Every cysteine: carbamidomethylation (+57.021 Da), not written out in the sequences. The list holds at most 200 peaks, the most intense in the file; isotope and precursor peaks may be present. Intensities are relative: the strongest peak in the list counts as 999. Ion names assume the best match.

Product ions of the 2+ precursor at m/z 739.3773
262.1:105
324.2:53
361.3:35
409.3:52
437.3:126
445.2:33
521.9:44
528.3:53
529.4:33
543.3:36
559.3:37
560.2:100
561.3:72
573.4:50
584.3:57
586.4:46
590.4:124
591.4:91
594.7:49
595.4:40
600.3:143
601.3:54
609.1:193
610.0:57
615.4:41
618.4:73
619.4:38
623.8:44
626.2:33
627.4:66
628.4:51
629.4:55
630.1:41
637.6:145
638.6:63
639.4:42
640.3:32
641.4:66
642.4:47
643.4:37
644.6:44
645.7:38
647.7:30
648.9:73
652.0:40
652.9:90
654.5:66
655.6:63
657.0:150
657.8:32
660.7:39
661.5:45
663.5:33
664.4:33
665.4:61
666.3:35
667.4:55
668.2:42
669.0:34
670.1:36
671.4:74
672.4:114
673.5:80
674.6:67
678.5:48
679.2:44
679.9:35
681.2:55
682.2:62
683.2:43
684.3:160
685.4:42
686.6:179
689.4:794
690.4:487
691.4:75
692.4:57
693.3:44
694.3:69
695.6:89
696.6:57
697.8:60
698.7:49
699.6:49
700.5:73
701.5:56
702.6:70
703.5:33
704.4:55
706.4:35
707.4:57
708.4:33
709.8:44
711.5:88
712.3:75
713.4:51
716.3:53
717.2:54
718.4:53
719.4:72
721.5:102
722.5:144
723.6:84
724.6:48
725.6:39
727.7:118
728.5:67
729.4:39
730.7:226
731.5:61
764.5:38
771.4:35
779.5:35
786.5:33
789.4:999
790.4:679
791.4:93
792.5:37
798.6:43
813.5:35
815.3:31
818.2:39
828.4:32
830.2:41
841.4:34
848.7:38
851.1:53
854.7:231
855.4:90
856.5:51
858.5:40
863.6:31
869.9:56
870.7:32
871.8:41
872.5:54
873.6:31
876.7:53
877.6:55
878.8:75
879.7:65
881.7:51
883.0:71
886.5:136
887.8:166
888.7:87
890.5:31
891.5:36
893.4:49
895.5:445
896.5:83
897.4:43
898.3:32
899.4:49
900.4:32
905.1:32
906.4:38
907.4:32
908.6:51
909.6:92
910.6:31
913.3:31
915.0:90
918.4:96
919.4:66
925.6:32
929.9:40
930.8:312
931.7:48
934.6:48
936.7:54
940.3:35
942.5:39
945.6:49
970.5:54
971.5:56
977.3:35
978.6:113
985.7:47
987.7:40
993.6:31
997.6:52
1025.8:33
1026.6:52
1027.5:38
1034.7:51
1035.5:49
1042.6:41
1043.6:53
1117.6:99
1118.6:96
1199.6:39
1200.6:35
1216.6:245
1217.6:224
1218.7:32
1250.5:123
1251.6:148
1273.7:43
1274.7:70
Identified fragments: 789.4 = y7, 689.4 = b6, 1216.6 = b11, 730.7 = p-H2O 2+, 1217.6 = b11 M+1, 1250.5 = y11, 672.4 = b6-NH3, 262.1 = y2, 560.2 = b5, 1117.6 = b10, 918.4 = y8, 919.4 = y8 M+1, 970.5 = b9, 1273.7 = b12, 361.3 = y3, 786.5 = b7
First choice: VKQGFEPPSFVGW [high]
Modifications: none
Monoisotopic mass: 1476.7402 Da
Precursor mass error: -0.1 ppm
Intensity explained: 21%
Bond coverage: 8 of 12
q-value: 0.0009
Stretches of unproven order: V1-K2, Q3-F5, P8-S9

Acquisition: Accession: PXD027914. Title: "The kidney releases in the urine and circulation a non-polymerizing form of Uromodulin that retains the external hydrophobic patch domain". Sampled organism(s): Homo sapiens. Conditions of this sample: method: Orbitrap Fusion Lumos, chymotrypsin digest, CID. The peptides come from proteins digested with chymotrypsin. MS2 fragmentation method: CID. MS2 resolution: low (0.5 m/z tolerance).